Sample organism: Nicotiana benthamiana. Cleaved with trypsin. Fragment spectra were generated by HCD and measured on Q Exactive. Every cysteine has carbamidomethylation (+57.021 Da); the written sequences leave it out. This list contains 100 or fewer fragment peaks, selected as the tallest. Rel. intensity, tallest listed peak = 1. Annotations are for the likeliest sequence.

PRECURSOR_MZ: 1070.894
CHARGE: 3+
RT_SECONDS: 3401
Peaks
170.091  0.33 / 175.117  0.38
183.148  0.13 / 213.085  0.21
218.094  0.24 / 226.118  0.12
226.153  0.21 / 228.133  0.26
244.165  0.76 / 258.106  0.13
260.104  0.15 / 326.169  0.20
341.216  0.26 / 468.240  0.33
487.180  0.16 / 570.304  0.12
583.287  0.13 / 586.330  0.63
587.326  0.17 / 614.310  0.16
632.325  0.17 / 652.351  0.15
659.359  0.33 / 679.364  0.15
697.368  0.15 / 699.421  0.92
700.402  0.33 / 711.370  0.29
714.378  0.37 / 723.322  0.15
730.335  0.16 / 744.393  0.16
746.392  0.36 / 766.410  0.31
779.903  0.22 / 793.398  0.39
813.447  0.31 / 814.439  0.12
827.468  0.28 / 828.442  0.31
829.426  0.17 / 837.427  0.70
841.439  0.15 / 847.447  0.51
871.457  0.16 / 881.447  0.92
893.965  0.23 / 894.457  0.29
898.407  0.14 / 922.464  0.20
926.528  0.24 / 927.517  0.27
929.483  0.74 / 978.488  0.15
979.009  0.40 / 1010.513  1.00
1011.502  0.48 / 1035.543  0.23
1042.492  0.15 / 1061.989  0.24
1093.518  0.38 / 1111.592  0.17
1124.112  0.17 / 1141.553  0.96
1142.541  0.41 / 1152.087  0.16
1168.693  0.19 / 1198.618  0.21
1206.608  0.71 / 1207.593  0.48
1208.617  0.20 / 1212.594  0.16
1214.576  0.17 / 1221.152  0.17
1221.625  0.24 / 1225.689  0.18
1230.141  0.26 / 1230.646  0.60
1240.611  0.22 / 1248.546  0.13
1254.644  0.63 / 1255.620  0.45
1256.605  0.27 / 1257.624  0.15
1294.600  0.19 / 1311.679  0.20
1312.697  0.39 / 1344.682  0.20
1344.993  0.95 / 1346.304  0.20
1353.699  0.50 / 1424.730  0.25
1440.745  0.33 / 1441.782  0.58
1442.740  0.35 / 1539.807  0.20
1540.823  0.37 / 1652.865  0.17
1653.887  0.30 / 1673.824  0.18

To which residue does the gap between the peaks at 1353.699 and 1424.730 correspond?
The gap amounts to 71.031; the matching residue is alanine (A) at residue mass 71.037.

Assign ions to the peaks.
- 244.165: y2 +PK
- 659.359: y7
- 746.392: y8 +S
- 847.447: y9 +T
- 1010.513: y10 +Y
- 1141.553: y11 +M
- 1254.644: y12 +I
- 1353.699: y13 +V
- 1424.730: y14 +A
- 1652.865: y16 +DI
- 1442.740: y28^2
- 570.304: b5
- 766.410: b7 +PV
- 881.447: b8 +D
- 978.488: b9 +P
- 1093.518: b10 +D
- 1206.608: b11 +L
- 744.393: b14^2 +PLA
- 779.903: b15^2 +A
- 1673.824: b16 +D
- 837.427: b16^2
- 893.965: b17^2 +I
- 929.483: b18^2 +A
- 979.009: b19^2 +V
- 1035.543: b20^2 +I
- 226.153: y2-18
- 829.426: y9-18
- 1312.697: y26-17^2
- 1540.823: b15-18
- 258.106: int(AAD)
- 326.169: int(PDL)
- 468.240: int(PLAAD)

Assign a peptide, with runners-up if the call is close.
1) LGRENPVDPDLPLAADIAVIMYTSGSTGLPK: 0.99

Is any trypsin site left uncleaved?
missed=1; after R3.

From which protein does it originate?
Long chain acyl-CoA synthetase 9, chloroplastic (LOC104217183, A0A1U7VTD8, Nicotiana sylvestris), residues 234 to 264; number of other genes with the same peptide: 2.

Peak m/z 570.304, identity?
m/z 570.304 is b5: the first 5 residues (LGREN), charge 1+.